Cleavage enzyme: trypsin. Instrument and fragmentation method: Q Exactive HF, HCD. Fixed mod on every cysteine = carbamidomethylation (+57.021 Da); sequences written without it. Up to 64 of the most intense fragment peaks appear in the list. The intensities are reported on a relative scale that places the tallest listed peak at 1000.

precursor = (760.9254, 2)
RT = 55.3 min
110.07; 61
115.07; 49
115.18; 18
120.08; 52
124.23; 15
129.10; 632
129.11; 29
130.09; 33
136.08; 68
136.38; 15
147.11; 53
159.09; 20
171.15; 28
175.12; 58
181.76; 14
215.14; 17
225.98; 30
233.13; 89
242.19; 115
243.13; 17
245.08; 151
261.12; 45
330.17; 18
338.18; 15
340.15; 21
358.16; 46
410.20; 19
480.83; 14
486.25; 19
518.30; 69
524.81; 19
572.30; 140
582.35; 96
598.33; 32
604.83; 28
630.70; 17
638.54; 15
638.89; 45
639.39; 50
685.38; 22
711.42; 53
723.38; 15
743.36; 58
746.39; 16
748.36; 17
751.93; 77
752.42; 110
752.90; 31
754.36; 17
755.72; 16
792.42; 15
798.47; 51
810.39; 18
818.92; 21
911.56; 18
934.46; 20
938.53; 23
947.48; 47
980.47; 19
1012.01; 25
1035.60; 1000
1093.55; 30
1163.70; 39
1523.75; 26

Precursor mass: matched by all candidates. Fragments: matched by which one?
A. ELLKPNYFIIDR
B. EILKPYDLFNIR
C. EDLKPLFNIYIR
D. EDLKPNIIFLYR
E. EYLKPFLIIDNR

Choose D, EDLKPNIIFLYR.

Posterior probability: 99%
Peak labels: 120.08 is imm F; 129.11 is imm R; 136.08 is imm Y; 175.12 is y1; 242.19 is int. LK; 245.08 is b2; 330.17 is a3; 338.18 is y2; 340.15 is b3-H2O; 358.16 is b3; 486.25 is b4; 518.30 is y8(2+); 582.35 is y9(2+); 598.33 is y4; 638.89 is y10(2+); 639.39 is y10(2+) isotope; 711.42 is y5; 751.93 is precursor-H2O(2+); 752.42 is precursor-NH3(2+); 792.42 is b7-H2O; 1035.60 is y8; 1163.70 is y9